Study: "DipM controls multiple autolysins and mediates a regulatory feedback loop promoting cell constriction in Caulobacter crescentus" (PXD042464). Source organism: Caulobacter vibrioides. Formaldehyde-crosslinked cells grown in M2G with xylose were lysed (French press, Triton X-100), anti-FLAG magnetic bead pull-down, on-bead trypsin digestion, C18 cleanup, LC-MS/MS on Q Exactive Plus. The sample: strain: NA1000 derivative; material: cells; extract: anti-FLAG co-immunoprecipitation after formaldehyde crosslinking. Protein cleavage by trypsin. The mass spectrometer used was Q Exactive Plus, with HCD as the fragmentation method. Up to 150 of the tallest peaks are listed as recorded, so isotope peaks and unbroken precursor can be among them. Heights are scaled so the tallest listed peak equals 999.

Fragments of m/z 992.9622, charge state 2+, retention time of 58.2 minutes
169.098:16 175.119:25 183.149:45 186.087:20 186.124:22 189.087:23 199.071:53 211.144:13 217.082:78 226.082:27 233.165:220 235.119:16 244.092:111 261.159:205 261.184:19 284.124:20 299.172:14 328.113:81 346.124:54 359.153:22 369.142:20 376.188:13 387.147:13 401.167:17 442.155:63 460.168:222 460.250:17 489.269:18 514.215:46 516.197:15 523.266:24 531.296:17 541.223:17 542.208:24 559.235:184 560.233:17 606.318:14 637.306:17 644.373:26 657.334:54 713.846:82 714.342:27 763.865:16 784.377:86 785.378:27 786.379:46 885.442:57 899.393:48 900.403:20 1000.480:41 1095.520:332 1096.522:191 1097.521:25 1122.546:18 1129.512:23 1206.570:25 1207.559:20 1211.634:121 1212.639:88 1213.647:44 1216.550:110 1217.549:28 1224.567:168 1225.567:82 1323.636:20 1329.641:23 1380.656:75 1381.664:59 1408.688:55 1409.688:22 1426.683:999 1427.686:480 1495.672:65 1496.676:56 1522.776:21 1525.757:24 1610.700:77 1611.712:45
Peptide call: DTENVPLSEDVETYFAR
Confidence: confident
Other possibilities: none
PTMs: none
Formula: C86H129N21O33
Backbone bonds with an ion: 12 of 16
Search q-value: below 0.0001
Source protein: site-specific DNA-methyltransferase (adenine-specific) (CCNA_00656, A0A0H3C6A9)
Position in protein: 535-551
Precursor neutral mass: 1983.910 Da
What each peak is:
y1	175.12
int PL-CO	183.15
a2	189.09
b2-H2O	199.07
int PL	211.14
b2	217.08
int EN-H2O	226.08
int EN	244.09
b3-H2O	328.11
b3	346.12
b4-H2O	442.16
b4	460.17
b5-H2O	541.22
b5-NH3	542.21
b5	559.24
b5 13C	560.23
y5	657.33
y12 2+	713.85
y12 2+ 13C	714.34
y6	786.38
y7	885.44
y8	1000.48
y9	1129.51
y10	1216.55
y10 13C	1217.55
y11	1329.64
y12-H2O	1408.69
y12-H2O 13C	1409.69
y12	1426.68
y12 13C	1427.69
y13	1525.76
Likely interfering peptide: AGEEGLAPHFITIANIQPADGGAVIAAGNAK/3 at m/z 991.85, with b4 387.15, y5 460.25, y7 644.37, y14 1211.63